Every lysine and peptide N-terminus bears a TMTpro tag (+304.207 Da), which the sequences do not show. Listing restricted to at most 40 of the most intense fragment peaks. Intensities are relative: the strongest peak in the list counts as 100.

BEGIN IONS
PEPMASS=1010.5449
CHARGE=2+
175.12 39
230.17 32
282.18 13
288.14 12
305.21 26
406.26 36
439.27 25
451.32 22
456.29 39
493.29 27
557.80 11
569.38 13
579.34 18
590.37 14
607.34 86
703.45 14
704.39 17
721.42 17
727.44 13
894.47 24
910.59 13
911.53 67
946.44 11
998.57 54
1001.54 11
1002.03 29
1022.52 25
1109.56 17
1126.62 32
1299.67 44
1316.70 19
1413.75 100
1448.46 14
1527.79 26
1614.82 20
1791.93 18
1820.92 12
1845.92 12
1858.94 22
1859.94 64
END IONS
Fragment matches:
m/z 175.12: y1 +R
m/z 456.29: y4 +PAL
m/z 569.38: y5 +L
m/z 727.44: y7 +GT
m/z 911.53: y9 +PS
m/z 998.57: y10 +S
m/z 1126.62: y11 +Q
m/z 1316.70: y12 +W(kyn)
m/z 1413.75: y13 +P
m/z 1527.79: y14 +N
m/z 1614.82: y15 +S
m/z 406.26: b1 +T
m/z 493.29: b2 +S
m/z 607.34: b3 +N
m/z 704.39: b4 +P
m/z 894.47: b5 +W(kyn)
m/z 1022.52: b6 +Q
m/z 1109.56: b7 +S
m/z 439.27: y4-NH3
m/z 1299.67: y12-NH3
m/z 579.34: a3
m/z 1001.54: precursor-H2O^2+
m/z 1002.03: precursor-NH3^2+
m/z 282.18: LPA internal
m/z 288.14: PW(kyn) internal
m/z 305.21: intact tag
Leading candidate: TSNPW(kyn)QSPSGTLPALR (prob. 90%)
PTMs: oxidation to kynurenine on W5 | Monoisotopic mass: 2019.0710 Da | Precursor mass error: +2.1 ppm | Matched intensity: 75% | Backbone bonds with an ion: 11 of 15 | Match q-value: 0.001 | Protein match: Metaxin-1 (Mtx1, P47802) | Location: 42-57 | Observed mass: 2019.075 Da | Residues the ladder does not order: P8-S9, G10-T11, P13-L15

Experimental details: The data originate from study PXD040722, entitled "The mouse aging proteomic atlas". The sample comes from Mus musculus. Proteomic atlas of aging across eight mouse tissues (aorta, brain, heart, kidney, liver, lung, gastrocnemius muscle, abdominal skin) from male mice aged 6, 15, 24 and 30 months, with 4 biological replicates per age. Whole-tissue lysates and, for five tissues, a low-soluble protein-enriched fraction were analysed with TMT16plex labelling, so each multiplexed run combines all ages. Enzymatic digestion was performed using trypsin. Instrument | Orbitrap Fusion Lumos.